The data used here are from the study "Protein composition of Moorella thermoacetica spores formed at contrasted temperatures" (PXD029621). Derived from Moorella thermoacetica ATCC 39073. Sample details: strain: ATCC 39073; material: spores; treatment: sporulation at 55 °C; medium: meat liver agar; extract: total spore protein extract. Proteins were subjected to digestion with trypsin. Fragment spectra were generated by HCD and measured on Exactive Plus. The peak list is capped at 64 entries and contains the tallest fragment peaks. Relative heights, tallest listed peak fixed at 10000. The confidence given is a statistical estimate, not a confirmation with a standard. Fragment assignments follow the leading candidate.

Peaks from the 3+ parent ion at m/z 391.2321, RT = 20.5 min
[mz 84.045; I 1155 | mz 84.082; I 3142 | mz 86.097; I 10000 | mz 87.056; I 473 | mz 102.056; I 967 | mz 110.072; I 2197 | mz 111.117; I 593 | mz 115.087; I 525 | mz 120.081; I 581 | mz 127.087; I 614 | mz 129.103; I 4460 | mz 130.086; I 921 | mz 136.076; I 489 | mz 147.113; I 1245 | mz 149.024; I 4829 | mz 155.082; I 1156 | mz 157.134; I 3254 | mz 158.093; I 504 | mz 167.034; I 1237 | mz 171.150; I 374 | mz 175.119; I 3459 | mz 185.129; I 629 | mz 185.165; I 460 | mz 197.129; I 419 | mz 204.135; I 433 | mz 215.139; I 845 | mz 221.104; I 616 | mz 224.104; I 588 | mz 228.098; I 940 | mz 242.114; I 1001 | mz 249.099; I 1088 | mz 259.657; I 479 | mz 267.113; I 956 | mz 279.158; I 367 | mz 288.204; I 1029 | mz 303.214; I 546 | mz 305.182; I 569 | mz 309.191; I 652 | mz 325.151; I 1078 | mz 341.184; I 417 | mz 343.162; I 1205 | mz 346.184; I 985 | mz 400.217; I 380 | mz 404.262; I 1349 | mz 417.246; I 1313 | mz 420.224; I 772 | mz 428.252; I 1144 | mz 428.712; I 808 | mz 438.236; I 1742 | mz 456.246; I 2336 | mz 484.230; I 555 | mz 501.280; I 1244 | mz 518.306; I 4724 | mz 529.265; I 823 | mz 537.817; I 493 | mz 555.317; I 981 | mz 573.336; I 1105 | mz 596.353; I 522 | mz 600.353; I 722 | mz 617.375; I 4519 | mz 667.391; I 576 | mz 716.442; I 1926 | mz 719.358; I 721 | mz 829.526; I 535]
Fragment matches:
175.119	y1 +R
303.214	y2 +K
404.262	y3 +T
518.306	y4 +N
259.657	y4++
617.375	y5 +V
309.191	y5++
716.442	y6 +V
829.526	y7 +L
537.817	y10++ +GST
155.082	b2 +PG
242.114	b3 +S
343.162	b4 +T
456.246	b5 +L
555.317	b6 +V
158.093	y1-NH3
501.280	y4-NH3
600.353	y5-NH3
224.104	b3-H2O
325.151	b4-H2O
438.236	b5-H2O
127.087	a2
428.252	a5
197.129	int(TL-H2O)
215.139	int(TL)
84.082	imm K-NH3
86.097	imm L/I
87.056	imm N
ID: PGSTLVVNTKR (confidence 99%)
Formula: C50H90N16O16
Mass error: +2.0 ppm
Intensity explained: 55%
Bond coverage: 10 of 10
Precursor neutral mass: 1170.674 Da